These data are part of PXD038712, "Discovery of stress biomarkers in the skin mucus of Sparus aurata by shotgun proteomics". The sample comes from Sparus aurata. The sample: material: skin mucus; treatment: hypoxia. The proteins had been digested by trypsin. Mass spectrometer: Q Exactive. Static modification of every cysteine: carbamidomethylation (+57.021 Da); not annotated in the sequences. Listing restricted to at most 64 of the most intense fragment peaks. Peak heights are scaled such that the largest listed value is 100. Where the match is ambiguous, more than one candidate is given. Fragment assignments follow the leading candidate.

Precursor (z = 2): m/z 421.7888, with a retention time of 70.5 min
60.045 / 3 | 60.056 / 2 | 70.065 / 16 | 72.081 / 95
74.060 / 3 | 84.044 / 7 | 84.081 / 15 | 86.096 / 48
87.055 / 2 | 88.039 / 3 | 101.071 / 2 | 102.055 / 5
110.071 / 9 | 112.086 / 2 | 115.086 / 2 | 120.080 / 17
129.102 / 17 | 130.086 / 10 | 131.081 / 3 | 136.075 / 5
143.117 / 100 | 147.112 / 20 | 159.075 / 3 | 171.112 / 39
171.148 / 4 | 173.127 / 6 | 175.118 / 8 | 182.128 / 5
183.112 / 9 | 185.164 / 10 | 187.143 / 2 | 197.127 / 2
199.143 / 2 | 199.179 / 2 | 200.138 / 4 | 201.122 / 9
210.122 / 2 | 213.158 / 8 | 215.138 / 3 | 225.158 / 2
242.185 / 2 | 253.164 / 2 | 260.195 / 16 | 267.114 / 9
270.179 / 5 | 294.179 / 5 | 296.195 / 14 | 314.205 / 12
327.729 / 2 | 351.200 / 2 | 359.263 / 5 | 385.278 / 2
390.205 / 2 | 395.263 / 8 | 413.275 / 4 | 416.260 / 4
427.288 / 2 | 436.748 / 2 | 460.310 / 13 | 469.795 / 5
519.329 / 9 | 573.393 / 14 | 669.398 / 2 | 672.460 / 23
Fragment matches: 147.112 (y1 +K), 260.195 (y2 +L), 359.263 (y3 +V), 460.310 (y4 +T), 573.393 (y5 +L), 672.460 (y6 +V), 171.112 (b2 +AV), 270.179 (b3 +V), 129.102 (y1-H2O), 130.086 (y1-NH3), 327.729 (y6-H2O^2), 143.117 (a2), 242.185 (a3), 413.275 (precursor-NH3^2), 171.148 (VV-CO internal), 173.127 (TV-CO internal), 183.112 (TV-H2O internal), 185.164 (VL-CO internal), 187.143 (LT-CO internal), 197.127 (LT-H2O internal), 199.143 (VV internal), 201.122 (TV internal), 213.158 (VL internal), 215.138 (LT internal), 296.195 (VLT-H2O internal), 314.205 (VLT internal), 427.288 (LTVL internal), 72.081 (V immonium), 74.060 (T immonium), 84.081 (K-NH3 immonium), 86.096 (L/I immonium)
Call: AVVLTVLK 99%
Modified residues: none | Formula: C40H75N9O10 | Mass error: -0.8 ppm | Backbone bonds with an ion: 6 of 7 | Source protein: N(6)-L-threonylcarbamoyladenine synthase (OSGEP, A0A671VPK1)